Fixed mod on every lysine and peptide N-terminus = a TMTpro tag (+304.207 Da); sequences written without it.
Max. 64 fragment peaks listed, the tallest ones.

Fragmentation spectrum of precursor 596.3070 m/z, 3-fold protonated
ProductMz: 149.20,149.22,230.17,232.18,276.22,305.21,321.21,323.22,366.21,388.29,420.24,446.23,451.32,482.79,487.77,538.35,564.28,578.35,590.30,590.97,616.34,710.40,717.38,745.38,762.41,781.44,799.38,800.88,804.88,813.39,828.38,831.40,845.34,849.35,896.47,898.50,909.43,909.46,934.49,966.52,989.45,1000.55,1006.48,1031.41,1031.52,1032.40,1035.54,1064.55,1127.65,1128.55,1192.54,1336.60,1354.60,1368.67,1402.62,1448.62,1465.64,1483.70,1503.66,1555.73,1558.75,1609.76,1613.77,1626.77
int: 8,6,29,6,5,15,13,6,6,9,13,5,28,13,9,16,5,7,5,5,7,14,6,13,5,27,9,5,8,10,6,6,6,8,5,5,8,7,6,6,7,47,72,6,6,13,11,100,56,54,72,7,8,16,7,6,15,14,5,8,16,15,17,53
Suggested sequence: DRGEEDADGSK
Conf.: 99%
Competing matches: -
Elemental formula: C60[13C]14H121N17[15N]4O29; Error: +0.1 ppm; Cleavages seen: 8 of 10; From protein: Eukaryotic translation initiation factor 4 gamma 1 (Eif4g1, Q6NZJ6); Protein positions: 750-760; Species: Mus musculus; Precursor neutral mass: 1785.899 Da; Stretches of unproven order: R2-E4
Fragment annotation: 305.21 is tag ion; 420.24 is b1; 446.23 is b5++; 451.32 is y1; 538.35 is y2; 578.35 is y3-NH3; 590.30 is prec-H2O+++; 616.34 is b3-NH3; 710.40 is y4; 745.38 is b4-NH3; 762.41 is b4; 781.44 is y5; 896.47 is y6; 989.45 is b6-NH3; 1006.48 is b6; 1192.54 is b8; 1336.60 is b10

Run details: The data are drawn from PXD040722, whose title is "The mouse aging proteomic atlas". The sample was obtained from Mus musculus. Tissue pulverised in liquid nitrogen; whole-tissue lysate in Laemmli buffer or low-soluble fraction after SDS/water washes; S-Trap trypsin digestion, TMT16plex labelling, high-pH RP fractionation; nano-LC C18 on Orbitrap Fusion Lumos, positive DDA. Recorded for this sample: strain: C57BL/6J; genotype: wild type; mixed in run: ages 6, 15, 24 and 30 months. For digestion, trypsin was used. Acquisition instrument: Orbitrap Fusion Lumos.